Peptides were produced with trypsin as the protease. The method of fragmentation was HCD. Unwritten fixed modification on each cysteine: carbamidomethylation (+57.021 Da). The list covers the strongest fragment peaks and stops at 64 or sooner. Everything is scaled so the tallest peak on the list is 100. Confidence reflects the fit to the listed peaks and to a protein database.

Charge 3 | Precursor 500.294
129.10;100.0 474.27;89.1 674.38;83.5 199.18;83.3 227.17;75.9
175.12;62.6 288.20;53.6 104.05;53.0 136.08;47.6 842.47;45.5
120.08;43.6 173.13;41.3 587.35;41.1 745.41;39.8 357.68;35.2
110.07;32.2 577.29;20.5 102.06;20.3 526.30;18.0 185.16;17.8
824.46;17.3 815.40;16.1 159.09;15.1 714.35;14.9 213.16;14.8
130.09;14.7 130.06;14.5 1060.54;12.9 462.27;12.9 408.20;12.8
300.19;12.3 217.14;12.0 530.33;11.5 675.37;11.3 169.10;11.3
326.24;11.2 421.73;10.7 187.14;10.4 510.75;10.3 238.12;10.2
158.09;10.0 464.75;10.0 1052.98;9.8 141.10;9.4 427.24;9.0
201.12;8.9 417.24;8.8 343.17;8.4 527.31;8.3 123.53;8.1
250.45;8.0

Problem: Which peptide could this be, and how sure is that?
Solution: LLVISMPASLGELR
Estimated confidence: 0.99

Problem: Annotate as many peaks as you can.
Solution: y1 at 175.12, y2 at 288.20, y3 at 417.24, y4 at 474.27, y5 at 587.35, y6 at 674.38, y7 at 745.41, y8 at 842.47, y8^2 at 421.73, y10 at 1060.54, b2 at 227.17, b3 at 326.24, y1-17 at 158.09, y8-18 at 824.46, a2 at 199.18, internal PA-28 at 141.10, internal PA at 169.10, internal IS-28 at 173.13, internal LV-28 at 185.16, internal IS at 201.12, internal LV at 213.16, internal VIS at 300.19, immonium E at 102.06, immonium M at 104.05

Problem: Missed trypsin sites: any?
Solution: None were missed.

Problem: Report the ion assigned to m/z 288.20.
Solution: The ion y2 gives the peak at m/z 288.20; it corresponds to the last 2 residues (LR), charge 1+.

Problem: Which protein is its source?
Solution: Maestro heat-like repeat-containing protein family member 2B (MROH2B, Q7Z745), residues 513 to 526.